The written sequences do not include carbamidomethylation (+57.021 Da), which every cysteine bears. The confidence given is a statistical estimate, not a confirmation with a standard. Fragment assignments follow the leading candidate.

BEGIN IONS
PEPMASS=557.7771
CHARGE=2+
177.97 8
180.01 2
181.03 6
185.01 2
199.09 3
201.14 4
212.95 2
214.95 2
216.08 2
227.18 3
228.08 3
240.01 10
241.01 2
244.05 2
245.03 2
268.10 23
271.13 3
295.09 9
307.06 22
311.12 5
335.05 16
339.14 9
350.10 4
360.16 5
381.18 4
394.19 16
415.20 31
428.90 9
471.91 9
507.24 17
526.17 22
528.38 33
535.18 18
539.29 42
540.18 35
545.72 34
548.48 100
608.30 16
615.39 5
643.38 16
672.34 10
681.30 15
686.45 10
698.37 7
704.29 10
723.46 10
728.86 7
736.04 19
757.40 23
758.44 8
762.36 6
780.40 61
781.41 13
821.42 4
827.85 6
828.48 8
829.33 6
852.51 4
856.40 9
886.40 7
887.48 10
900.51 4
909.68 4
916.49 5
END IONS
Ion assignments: {"181.03": "y(1)", "268.10": "y(2)", "381.18": "y(3)", "471.91": "y(8)^2", "528.38": "y(4)", "548.48": "prec-H2O^2", "698.37": "y(6)", "916.49": "b(9)-H2O"}
Putative peptide: GDDEGIFISR(+6.02) (very strong)
Formula: C41[13C]6H73N13O18
Calculated monoisotopic mass: 1113.5398 Da
Source protein: Protein scribble homolog (SCRIB, Q14160)
Location: 753-762
Protein's organism: Homo sapiens
Precursor neutral mass: 1113.540 Da
Residues whose order the peaks leave open: G1-D2, D3-E4, G5-I6

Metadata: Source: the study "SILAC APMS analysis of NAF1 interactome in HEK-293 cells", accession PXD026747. This one is from Homo sapiens. Affinity purification of GFP-tagged H/ACA RNP proteins (NAF1, NHP2, GAR1) from inducible HEK293 cells with SILAC labelling against control cells without the tagged protein. The aim is to map the interactome and the assembly intermediates of box H/ACA RNPs. Experimental condition: strain: Flp-In T-REx 293; material: cells; time: 3 h induction. The digest was prepared with trypsin. Acquisition instrument: LTQ Orbitrap Elite. Fragment tolerance: 0.5 m/z.